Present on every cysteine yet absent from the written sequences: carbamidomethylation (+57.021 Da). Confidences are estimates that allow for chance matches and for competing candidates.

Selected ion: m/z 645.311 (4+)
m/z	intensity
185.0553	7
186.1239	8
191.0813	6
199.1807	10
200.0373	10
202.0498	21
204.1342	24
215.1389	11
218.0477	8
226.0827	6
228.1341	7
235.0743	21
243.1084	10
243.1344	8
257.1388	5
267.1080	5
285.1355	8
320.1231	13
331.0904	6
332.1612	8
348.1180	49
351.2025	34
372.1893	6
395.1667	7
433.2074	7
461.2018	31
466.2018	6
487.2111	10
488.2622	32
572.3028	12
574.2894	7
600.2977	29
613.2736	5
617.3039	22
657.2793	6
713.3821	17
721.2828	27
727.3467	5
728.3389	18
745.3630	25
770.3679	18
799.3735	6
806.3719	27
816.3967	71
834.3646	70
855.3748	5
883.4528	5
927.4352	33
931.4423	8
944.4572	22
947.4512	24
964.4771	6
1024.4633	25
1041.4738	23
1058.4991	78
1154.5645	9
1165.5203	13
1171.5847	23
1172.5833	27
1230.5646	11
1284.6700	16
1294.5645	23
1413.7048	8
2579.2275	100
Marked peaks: 186.1239 [y2-H2O]; 204.1342 [y2]; 215.1389 [internal-EL-CO]; 228.1341 [internal-LN]; 235.0743 [b2]; 243.1084 [internal-NQ]; 243.1344 [internal-EL]; 257.1388 [internal-HF-CO]; 267.1080 [internal-EH]; 285.1355 [internal-HF]; 320.1231 [internal-W[+31.9898]E-CO]; 332.1612 [internal-IW[+31.9898]]; 348.1180 [internal-W[+31.9898]E]; 351.2025 [y3]; 372.1893 [internal-GGKE]; 395.1667 [internal-QEH]; 461.2018 [internal-IW[+31.9898]E]; 466.2018 [internal-AQEH]; 488.2622 [y4]; 574.2894 [internal-LIW[+31.9898]E]; 617.3039 [y5]; 657.2793 [b7-CH4SO]; 721.2828 [b7]; 727.3467 [y6-H2O]; 728.3389 [y6-NH3]; 745.3630 [y6]; 770.3679 [b8-CH4SO]; 799.3735 [y7-NH3]; 806.3719 [a8]; 816.3967 [y7]; 834.3646 [b8]; 883.4528 [b9-CH4SO]; 927.4352 [y8-NH3]; 944.4572 [y8]; 947.4512 [b9]; 1041.4738 [y9-NH3]; 1058.4991 [y9]; 1154.5645 [y10-NH3]; 1165.5203 [b10]; 1171.5847 [y10]; 1172.5833 [y20²⁺]; 1230.5646 [b11-CH4SO]; 1284.6700 [y11]; 1294.5645 [b11]; 1413.7048 [y12]
Match: SM[+15.9949]GGKEDLIW[+31.9898]ELLNQAQEHFGK [fairly high]
Modified residues: oxidation on M2 and dioxidation on W10
Formula: C112H172N30O38S
Calculated monoisotopic mass: 2577.2170 Da
Matched intensity: 75%
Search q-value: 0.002
Source protein: Serotransferrin (TF, P02787)
Protein's organism: Homo sapiens
Precursor neutral mass: 2577.215 Da
Stretches of unproven order: S1-M2, G3-D7, G21-K22

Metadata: Taxon: Homo sapiens. Conditions of this sample: material: cerebrospinal fluid. The digest was prepared with trypsin. Instrument | Q Exactive. Fragment peaks have been charge-reduced to 1+ wherever their charge could be determined.